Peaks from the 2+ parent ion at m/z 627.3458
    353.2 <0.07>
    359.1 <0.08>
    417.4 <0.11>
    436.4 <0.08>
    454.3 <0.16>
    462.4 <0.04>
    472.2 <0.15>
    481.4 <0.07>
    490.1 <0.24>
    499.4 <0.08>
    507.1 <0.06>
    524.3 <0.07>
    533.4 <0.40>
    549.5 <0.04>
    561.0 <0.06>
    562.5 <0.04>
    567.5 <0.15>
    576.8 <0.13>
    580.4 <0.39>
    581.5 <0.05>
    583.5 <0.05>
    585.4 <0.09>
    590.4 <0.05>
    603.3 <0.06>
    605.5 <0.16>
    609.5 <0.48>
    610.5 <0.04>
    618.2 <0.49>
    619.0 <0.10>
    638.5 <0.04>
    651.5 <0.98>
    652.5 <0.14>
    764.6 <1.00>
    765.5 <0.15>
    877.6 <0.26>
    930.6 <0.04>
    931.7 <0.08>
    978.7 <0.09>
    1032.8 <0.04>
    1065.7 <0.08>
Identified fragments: 359.1 b4-H2O | 417.4 y3 | 462.4 a5 | 472.2 b5-H2O | 490.1 y8^2 | 533.4 y9^2 | 562.5 y4-H2O | 576.8 y10^2 | 580.4 y4 | 581.5 y4+i | 585.4 b6-H2O | 603.3 b6 | 618.2 prec-H2O^2 | 651.5 y5 | 652.5 y5+i | 764.6 y6 | 765.5 y6+i | 877.6 y7 | 978.7 y8 | 1065.7 y9
Peptide call: TSSTLIAYNKR
Estimated probability: 99%
PTMs: none
Molecular formula: C54H92N16O18
Precursor mass error: -0.4 ppm
Intensity explained: 72%
Bond coverage: 8 of 10
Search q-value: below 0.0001
From protein: Sucrose-6-phosphate hydrolase (scrB, A0A0H3K9M9)
Position in protein: 394-404
Protein's organism: Staphylococcus aureus
Measured neutral mass: 1252.677 Da

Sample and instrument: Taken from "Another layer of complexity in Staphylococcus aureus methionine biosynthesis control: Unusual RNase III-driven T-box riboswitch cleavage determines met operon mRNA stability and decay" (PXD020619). The sample was obtained from Staphylococcus aureus subsp. aureus str. Newman. Protease used: trypsin. The technique used to fragment the peptides was CID. Low-resolution MS/MS; allow 0.5 m/z on fragment masses.